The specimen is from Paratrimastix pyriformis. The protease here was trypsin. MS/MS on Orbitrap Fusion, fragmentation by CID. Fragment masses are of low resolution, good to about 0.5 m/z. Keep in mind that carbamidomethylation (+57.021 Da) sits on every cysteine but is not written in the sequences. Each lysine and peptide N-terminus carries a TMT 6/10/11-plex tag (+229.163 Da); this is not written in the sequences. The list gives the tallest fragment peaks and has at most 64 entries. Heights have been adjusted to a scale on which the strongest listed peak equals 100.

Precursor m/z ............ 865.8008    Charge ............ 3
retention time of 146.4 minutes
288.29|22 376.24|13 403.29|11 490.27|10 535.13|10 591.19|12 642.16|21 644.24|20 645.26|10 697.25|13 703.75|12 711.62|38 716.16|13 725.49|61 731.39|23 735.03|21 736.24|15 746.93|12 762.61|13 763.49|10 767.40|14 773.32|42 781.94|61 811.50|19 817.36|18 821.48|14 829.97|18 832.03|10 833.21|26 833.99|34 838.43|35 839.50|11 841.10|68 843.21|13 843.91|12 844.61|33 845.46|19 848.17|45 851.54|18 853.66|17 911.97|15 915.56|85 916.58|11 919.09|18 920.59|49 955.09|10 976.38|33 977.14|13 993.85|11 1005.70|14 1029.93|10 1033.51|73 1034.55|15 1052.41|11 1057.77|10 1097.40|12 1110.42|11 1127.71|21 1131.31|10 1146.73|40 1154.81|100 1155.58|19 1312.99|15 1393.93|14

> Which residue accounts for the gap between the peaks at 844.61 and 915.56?
The observed gap, 70.95, agrees with the residue mass of alanine (A), 71.04.

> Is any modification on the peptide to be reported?
No.

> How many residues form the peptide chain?
21 residues.

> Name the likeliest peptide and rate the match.
ALEMGLAPDQGHLLFELQDLR, probability 99%

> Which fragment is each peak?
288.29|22 [y2] 376.24|13 [?] 403.29|11 [y3] 490.27|10 [?] 535.13|10 [?] 591.19|12 [?] 642.16|21 [?] 644.24|20 [y5] 645.26|10 [y5 13C] 697.25|13 [?] 703.75|12 [?] 711.62|38 [?] 716.16|13 [?] 725.49|61 [b12(2+)] 731.39|23 [b5] 735.03|21 [y12(2+)] 736.24|15 [?] 746.93|12 [?] 762.61|13 [?] 763.49|10 [?] 767.40|14 [?] 773.32|42 [y6] 781.94|61 [b13(2+)] 811.50|19 [?] 817.36|18 [?] 821.48|14 [?] 829.97|18 [?] 832.03|10 [?] 833.21|26 [?] 833.99|34 [?] 838.43|35 [b14(2+)] 839.50|11 [?] 841.10|68 [y14(2+)] 843.21|13 [?] 843.91|12 [?] 844.61|33 [b6] 845.46|19 [b6 13C] 848.17|45 [?] 851.54|18 [?] 853.66|17 [?] 911.97|15 [b15(2+)] 915.56|85 [b7] 916.58|11 [b7 13C] 919.09|18 [?] 920.59|49 [y7] 955.09|10 [?] 976.38|33 [b16(2+)] 977.14|13 [?] 993.85|11 [?] 1005.70|14 [?] 1029.93|10 [?] 1033.51|73 [y8] 1034.55|15 [y8 13C] 1052.41|11 [?] 1057.77|10 [?] 1097.40|12 [b18(2+)] 1110.42|11 [?] 1127.71|21 [b9] 1131.31|10 [?] 1146.73|40 [y9] 1154.81|100 [b19(2+)] 1155.58|19 [?] 1312.99|15 [?] 1393.93|14 [?]

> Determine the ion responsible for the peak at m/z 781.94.
The peak at m/z 781.94 is b13(2+): the first 13 residues (ALEMGLAPDQGHL), charge 2+.

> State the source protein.
Nucleoprotein TPR (PAPYR_10645, A0ABQ8U850), residues 274 to 294.

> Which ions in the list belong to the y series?
y2, y3, y5, y6, y7, y8, y9, y12 and y14.

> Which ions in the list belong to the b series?
b5, b6, b7, b9, b12, b13, b14, b15, b16, b18 and b19.